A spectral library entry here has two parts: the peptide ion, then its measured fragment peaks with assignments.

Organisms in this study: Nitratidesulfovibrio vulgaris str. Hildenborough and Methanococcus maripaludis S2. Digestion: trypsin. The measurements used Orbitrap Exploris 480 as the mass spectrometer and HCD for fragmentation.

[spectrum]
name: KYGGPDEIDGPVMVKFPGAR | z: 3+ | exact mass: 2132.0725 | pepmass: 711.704
Peak m/z	relative abundance	Annotation
101.108	5.3	a1
104.053	17.0	immonium M
120.081	10.1	immonium F
129.103	100.0
136.076	10.7	immonium Y
143.118	6.2
169.134	6.3
175.120	12.6	y1
228.172	5.2	int. VK
247.145	6.3
270.110	5.4	int. GPD
292.167	8.2	b2
338.203	9.1	y6++
383.205	5.8	y4-NH3
400.232	57.7	y4
453.257	14.2	y8++
456.175	5.1
516.737	6.3	b10++
547.301	75.3	y5
551.330	7.0
562.303	6.9
565.263	12.0	b11++
579.829	46.2	y11++
600.801	10.8
614.799	6.6	b12++
618.292	8.2	b6
626.825	11.1
637.344	10.0	y12++
675.397	82.3	y6
684.281	4.9
689.364	4.9
693.886	7.2	y13++
694.397	5.9
702.866	5.0
705.700	5.6	prec-H2O+++
706.029	14.0	prec-NH3+++
747.334	15.6	b7
758.406	8.0	y14++
774.466	53.9	y7
804.457	5.1
811.328	11.4
825.379	5.4
860.417	10.2	b8
864.447	14.5	y16++
867.437	6.7	b16++
892.958	9.9	y17++
905.507	52.6	y8
917.545	5.5
921.471	44.5	y18++
975.447	29.5	b9
995.538	6.0
1003.002	31.0	y19++
1004.579	12.8	y9
1032.468	47.2	b10
1064.610	7.2
1101.633	10.2	y10
1123.599	6.6
1158.649	21.6	y11
1228.591	27.1	b12
1252.638	6.1
1273.678	20.2	y12
1359.633	13.0	b13
1386.768	5.0	y13
1458.699	8.6	b14
Certainty: confident

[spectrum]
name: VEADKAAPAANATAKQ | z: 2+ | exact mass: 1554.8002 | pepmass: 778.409
Peak m/z	relative abundance	Annotation
129.103	64.3
147.077	9.8	y1
200.140	13.7	int. KA
201.124	9.9	a2
226.120	5.0
229.119	26.9	b2
244.130	8.8	int. DK
275.173	28.2	y2
297.157	6.5
300.157	7.8	b3
315.167	6.8	int. ADK
346.210	12.9	y3
386.205	8.2	int. ADKA
415.184	17.4	b4
425.217	4.1	int. PAANA
447.259	10.0	y4
457.244	11.5
497.241	3.2
508.252	4.2
518.296	6.5	y5
519.767	11.1	b11++
526.267	3.9	int. PAANAT
543.281	13.0	b5
555.286	10.5	b12++
571.324	11.2	y12++
579.292	5.3
580.278	4.2
586.301	5.0
588.291	4.1
596.307	16.3	b6-H2O
605.810	5.0	b13++
614.317	37.9	b6
628.834	7.3	y13++
632.334	13.4	y6
657.358	6.6	a7
664.355	20.5	y14++
667.347	5.3	b7-H2O
668.341	5.3
685.355	65.0	b7
703.378	7.8	y7
714.395	7.3
725.397	13.4
728.875	9.6	y15++
761.405	3.3
769.405	11.3	prec-H2O++
769.901	14.4	prec-NH3++
774.416	3.4	y8
796.434	4.9
810.416	3.5
853.449	11.4	b9
867.477	3.8
871.468	100.0	y9
924.485	13.6	b10
942.505	48.8	y10
1013.543	46.3	y11
1038.526	6.0	b11
1109.568	7.9	b12
1141.637	8.5	y12
1210.612	9.8	b13
1256.671	5.0	y13
1263.637	4.7	b14-H2O
1281.647	20.8	b14
1327.695	6.6	y14
1409.736	3.2	b15
Certainty: confident

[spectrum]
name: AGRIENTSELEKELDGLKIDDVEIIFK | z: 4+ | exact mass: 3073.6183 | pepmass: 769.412
Peak m/z	relative abundance	Annotation
102.055	10.9	immonium E
120.081	28.8	immonium F
129.102	100.0	y1-H2O
130.087	8.2	y1-NH3
136.076	11.4
145.097	22.5
147.113	22.0	y1
173.092	16.9
294.182	29.2	y2
407.266	9.8	y3
414.273	10.6
485.310	8.8
610.353	11.5	y10++
641.338	7.1	b6
656.362	7.4
695.405	14.2	y12++
695.902	14.3	y12++ isotope
699.712	10.2	b19+++
729.368	13.0	b13++
738.052	9.8	b20+++
741.387	14.6
741.634	17.3
748.467	8.3	y6
765.161	17.0	prec-NH3++++
765.410	20.6	prec-NH3++++ isotope
765.901	8.2
776.401	8.4	b21+++
785.908	7.5	b14++
786.391	12.5
829.420	9.0	b8
843.425	33.8	b15++
852.440	13.5	b23+++
863.488	10.8	y7
871.940	8.2	b16++
872.427	7.8
873.975	12.5	y15++
890.133	8.0	b24+++
906.460	7.1
912.497	8.0
914.482	13.7
919.477	7.7	b17-H2O++
922.147	8.4
928.479	25.2	b17++
938.018	11.3	y16++
955.824	12.8
958.459	26.2	b9
968.504	17.5
968.822	9.3
970.505	9.3
978.518	34.0	y8
988.514	8.8
992.522	15.4	b18++
998.628	19.0
1002.560	10.1	y17++
1003.048	14.3
1009.838	8.2
1035.538	9.0
1059.594	8.0
1071.551	12.2	b10
1091.598	26.9	y9
1158.616	7.4	y20-NH3++
1200.588	21.8	b11
1278.149	8.0	b23++
1335.189	7.8
Certainty: confident